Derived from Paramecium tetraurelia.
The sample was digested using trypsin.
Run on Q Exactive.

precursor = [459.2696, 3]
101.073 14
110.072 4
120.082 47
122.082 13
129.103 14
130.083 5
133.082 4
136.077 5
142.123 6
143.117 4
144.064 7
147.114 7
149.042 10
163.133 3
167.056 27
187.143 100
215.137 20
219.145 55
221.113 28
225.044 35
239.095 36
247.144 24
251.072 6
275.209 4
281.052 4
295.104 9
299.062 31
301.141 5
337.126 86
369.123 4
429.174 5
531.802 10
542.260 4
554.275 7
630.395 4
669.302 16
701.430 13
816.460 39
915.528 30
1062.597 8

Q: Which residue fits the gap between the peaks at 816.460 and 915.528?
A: Difference 99.068, in line with valine (V) (residue mass 99.068).

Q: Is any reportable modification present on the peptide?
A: None to report.

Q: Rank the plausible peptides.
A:
- TIVFVDANQLKK (99%)

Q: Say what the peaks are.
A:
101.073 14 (n/a)
110.072 4 (n/a)
120.082 47 (imm F)
122.082 13 (n/a)
129.103 14 (y1-H2O+)
130.083 5 (n/a)
133.082 4 (n/a)
136.077 5 (n/a)
142.123 6 (n/a)
143.117 4 (n/a)
144.064 7 (n/a)
147.114 7 (y1+)
149.042 10 (n/a)
163.133 3 (n/a)
167.056 27 (n/a)
187.143 100 (a2+)
215.137 20 (b2+)
219.145 55 (n/a)
221.113 28 (n/a)
225.044 35 (n/a)
239.095 36 (n/a)
247.144 24 (n/a)
251.072 6 (n/a)
275.209 4 (y2+)
281.052 4 (n/a)
295.104 9 (n/a)
299.062 31 (n/a)
301.141 5 (n/a)
337.126 86 (n/a)
369.123 4 (n/a)
429.174 5 (internal DANQ)
531.802 10 (y9++)
542.260 4 (n/a)
554.275 7 (n/a)
630.395 4 (y5+)
669.302 16 (n/a)
701.430 13 (y6+)
816.460 39 (y7+)
915.528 30 (y8+)
1062.597 8 (y9+)

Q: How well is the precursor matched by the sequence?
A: That is an error of -0.1 ppm, since the calculated m/z is 459.2696.

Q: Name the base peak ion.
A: m/z 187.143, ion a2+, the first 2 residues (TI), charge 1+, minus CO.

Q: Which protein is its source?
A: Chromosome undetermined scaffold_126, whole genome shotgun sequence (GSPATT00021462001, A0BT15), residues 88 to 99; number of other genes with the same peptide: 1.

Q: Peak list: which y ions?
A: y1, y2, y5, y6, y7, y8 and y9.